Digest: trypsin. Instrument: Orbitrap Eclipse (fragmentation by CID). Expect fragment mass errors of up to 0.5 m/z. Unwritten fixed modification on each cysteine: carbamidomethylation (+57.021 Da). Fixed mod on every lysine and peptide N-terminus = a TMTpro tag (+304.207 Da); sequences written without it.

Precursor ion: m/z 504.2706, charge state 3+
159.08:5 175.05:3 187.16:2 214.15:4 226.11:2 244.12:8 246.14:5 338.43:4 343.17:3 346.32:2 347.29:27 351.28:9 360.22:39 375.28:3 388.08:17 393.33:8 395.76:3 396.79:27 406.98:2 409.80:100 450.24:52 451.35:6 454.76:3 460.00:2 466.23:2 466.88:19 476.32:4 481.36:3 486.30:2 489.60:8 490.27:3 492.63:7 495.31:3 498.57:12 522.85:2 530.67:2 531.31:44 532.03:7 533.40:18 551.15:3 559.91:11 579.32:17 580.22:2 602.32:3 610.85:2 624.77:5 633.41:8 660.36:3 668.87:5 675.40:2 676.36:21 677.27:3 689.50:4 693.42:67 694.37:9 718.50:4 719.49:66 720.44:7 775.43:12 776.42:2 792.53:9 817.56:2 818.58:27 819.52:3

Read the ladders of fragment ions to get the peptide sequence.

The precursor appears at m/z 504.2706 with charge 3+; its neutral mass is 1509.790 Da.

The y ions, taken from the C-terminus, build up from water plus a proton (19.018):
y2 246.14: +227.12 = a mass that would fit A + R, or L/I + N, or Q + V
y3 393.33: +147.19 = F
y4 450.24: +56.91 = G
y5 579.32: +129.08 = E
y6 693.42: +114.10 = N
y7 792.53: +99.11 = V
Last y ion to whole peptide (MH+): 718.27 = a gap, left open

b ions, from the N-terminus, starting at a proton (1.007):
b2 533.40: +532.39 = a mass that would fit D + L/I, or E + V, or M + P, or N + N, after taking off the terminal +304.21
b3 719.49: +186.09 = W
b4 818.58: +99.09 = V

That gives {532.39}WVNEGF{227.12}; these steps do not settle the rest.

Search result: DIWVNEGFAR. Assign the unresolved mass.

532.39: (+304.21)-DI, 532.318 by calculation
227.12: AR, 227.138 by calculation
The whole peptide comes to 1509.790 Da, against 1509.790 measured.

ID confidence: very strong, 99%
Assignments:
  159.08 Imm-W
  246.14 y2
  347.29 y6(2+)
  375.28 y3-H2O
  393.33 y3
  396.79 y7(2+)
  409.80 b4(2+)
  450.24 y4
  451.35 y4 iso1
  466.88 b5(2+)
  489.60 y8(2+)
  498.57 precursor-H2O(3+)
  531.31 b6(2+)
  533.40 b2
  559.91 b7(2+)
  579.32 y5
  580.22 y5 iso1
  633.41 b8(2+)
  675.40 y6-H2O
  676.36 y6-NH3
  677.27 y6-NH3 iso1
  693.42 y6
  694.37 y6 iso1
  719.49 b3
  720.44 b3 iso1
  775.43 y7-NH3
  776.42 y7-NH3 iso1
  792.53 y7
  818.58 b4
  819.52 b4 iso1